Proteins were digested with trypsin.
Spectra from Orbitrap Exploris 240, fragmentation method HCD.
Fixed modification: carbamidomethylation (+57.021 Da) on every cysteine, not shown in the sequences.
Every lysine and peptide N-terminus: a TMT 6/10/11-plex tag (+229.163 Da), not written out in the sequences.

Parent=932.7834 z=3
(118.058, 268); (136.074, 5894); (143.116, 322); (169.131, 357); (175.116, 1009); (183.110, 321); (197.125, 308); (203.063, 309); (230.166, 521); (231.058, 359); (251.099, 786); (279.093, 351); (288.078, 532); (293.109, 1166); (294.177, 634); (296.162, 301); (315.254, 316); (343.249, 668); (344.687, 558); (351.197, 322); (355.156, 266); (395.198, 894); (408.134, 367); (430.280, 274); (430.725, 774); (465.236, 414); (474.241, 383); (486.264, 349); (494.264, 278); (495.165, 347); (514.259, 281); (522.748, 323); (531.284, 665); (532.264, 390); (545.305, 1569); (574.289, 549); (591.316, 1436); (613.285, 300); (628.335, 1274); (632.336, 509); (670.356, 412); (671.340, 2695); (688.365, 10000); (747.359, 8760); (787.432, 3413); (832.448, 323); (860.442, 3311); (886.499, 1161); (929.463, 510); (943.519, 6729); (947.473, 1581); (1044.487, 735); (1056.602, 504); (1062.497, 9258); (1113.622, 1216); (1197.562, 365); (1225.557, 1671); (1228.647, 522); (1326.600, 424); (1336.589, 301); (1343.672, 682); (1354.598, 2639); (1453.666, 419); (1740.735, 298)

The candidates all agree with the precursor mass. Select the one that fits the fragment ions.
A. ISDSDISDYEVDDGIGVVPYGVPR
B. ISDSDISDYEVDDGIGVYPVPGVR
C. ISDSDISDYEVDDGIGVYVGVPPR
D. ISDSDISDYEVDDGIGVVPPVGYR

Choice D (ISDSDISDYEVDDGIGVVPPVGYR).

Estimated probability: 99%
Peak labels: 688.365 y6, 1062.497 b8, 747.359 b5, 943.519 y9, 136.074 imm. Y, 787.432 y7, 860.442 b6, 671.340 y6-NH3, 1354.598 b10, 1225.557 b9, 947.473 b7, 545.305 b3, 591.316 y5, 1113.622 y11, 293.109 internal-YE, 886.499 y8, 175.116 y1, 395.198 y3, 251.099 internal-DY-CO, 1044.487 b8-H2O, 1343.672 y13, 343.249 b1, 294.177 internal-VPP, 344.687 y6(2+), 574.289 y5-NH3, 288.078 internal-DDG, 1228.647 y12, 230.166 tag ion, 929.463 b7-H2O, 632.336 b4, 1056.602 y10, 1326.600 a10, 1453.666 b11, 408.134 internal-DYE, 1197.562 a9, 231.058 internal-DD, 169.131 internal-VP-CO, 279.093 internal-DY, 495.165 internal-SDYE, 832.448 a6, 351.197 internal-PPVG, 315.254 a1, 203.063 internal-SD, 197.125 internal-VP, 296.162 y5(2+), 1336.589 b10-H2O, 1740.735 b14, 514.259 internal-PPVGY, 494.264 y4, 430.280 b2